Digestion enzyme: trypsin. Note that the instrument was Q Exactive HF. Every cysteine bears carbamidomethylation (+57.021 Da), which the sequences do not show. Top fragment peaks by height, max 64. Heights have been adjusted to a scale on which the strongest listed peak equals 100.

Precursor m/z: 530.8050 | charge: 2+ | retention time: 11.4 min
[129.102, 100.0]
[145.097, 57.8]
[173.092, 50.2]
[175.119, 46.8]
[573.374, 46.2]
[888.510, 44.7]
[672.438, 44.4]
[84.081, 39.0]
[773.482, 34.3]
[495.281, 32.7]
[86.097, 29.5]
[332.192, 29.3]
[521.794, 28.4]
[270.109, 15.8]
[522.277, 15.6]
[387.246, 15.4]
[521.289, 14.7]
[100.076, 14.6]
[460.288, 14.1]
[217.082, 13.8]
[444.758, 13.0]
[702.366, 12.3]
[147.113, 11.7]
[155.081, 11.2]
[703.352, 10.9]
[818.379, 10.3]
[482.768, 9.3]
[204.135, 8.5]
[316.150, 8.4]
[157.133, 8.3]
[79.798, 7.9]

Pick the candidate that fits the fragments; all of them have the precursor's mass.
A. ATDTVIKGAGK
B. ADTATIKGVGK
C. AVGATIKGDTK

A (ATDTVIKGAGK).

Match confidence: very high
Fragment matches: y1 = 147.113, y2 = 204.135, y4 = 332.192, y5 = 460.288, y6 = 573.374, y7 = 672.438, y8 = 773.482, y8²⁺ = 387.246, y9 = 888.510, y9²⁺ = 444.758, y10²⁺ = 495.281, b2 = 173.092, y1-H2O = 129.102, b2-H2O = 155.081, b3-H2O = 270.109, a2 = 145.097, parent-H2O²⁺ = 521.794, internal-TD = 217.082, internal-DTV = 316.150, immonium K-NH3 = 84.081, immonium L/I = 86.097